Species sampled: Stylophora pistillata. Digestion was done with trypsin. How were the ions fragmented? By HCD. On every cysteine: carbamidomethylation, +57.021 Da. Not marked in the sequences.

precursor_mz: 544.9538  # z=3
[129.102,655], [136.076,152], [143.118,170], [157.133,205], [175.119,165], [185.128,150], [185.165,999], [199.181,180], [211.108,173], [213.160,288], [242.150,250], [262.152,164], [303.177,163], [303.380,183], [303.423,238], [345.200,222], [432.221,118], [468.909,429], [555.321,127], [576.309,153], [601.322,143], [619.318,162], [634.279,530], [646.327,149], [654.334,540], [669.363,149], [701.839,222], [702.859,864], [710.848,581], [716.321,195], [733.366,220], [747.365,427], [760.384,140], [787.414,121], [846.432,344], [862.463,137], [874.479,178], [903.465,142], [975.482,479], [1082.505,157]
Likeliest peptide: LVESTKEVLSDEQR
Est. probability: 0.99
Mods: none
Calculated monoisotopic mass: 1631.8366 Da
Bond coverage: 10 of 13
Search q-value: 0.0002
From protein: 14-3-3 protein beta/alpha-A (ywhaba, A0A2B4SPP9)
Residues: 81-94
Observed mass: 1631.840 Da
Ion assignments:
- 175.119: y_1
- 303.177: y_2
- 432.221: y_3
- 634.279: y_5
- 747.365: y_6
- 846.432: y_7
- 975.482: y_8
- 646.327: y_11²⁺
- 710.848: y_12²⁺
- 760.384: y_13²⁺
- 213.160: b_2
- 787.414: b_7
- 601.322: b_11²⁺
- 701.839: y_12-H2O²⁺
- 185.165: a_2